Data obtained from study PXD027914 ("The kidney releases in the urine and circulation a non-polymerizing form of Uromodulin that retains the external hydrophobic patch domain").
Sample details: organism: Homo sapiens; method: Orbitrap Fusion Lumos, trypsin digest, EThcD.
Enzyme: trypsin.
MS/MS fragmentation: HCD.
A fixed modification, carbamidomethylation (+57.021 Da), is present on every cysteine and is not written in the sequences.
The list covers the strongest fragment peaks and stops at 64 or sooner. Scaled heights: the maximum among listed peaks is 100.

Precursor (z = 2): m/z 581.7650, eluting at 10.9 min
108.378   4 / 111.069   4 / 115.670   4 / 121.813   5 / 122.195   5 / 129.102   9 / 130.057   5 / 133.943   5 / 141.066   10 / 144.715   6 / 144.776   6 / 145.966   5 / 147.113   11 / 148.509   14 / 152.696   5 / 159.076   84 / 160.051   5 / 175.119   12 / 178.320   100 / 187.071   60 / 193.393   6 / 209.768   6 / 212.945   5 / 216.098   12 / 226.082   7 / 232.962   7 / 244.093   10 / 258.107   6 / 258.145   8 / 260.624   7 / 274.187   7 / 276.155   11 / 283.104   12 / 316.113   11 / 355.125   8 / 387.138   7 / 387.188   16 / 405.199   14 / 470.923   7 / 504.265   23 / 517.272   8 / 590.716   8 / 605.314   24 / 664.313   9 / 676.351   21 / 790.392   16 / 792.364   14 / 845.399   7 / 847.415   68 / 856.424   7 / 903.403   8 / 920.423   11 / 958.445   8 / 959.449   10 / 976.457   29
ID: DAEGNATVEEK
Estimated probability: 99%
Modifications: none
Molecular formula: C46H75N13O22
Error: +0.4 ppm
Bond coverage: 9 of 10
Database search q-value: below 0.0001
Neutral mass: 1161.515 Da
Peak labels:
129.102 → y1-H2O
147.113 → y1
159.076 → a2
187.071 → b2
258.107 → internal AEG
258.145 → y2-H2O
276.155 → y2
316.113 → b3
355.125 → b4-H2O
387.188 → y3-H2O
405.199 → y3
504.265 → y4
605.314 → y5
676.351 → y6
790.392 → y7
847.415 → y8
958.445 → y9-H2O
976.457 → y9
Probably mixed in: NEQQM[+15.9949]NEVR, 2+, precursor 582.26. Ions: y1 175.119, b2 244.093, y2 274.187, y4 517.272, y5 664.313, y6 792.364, y7 920.423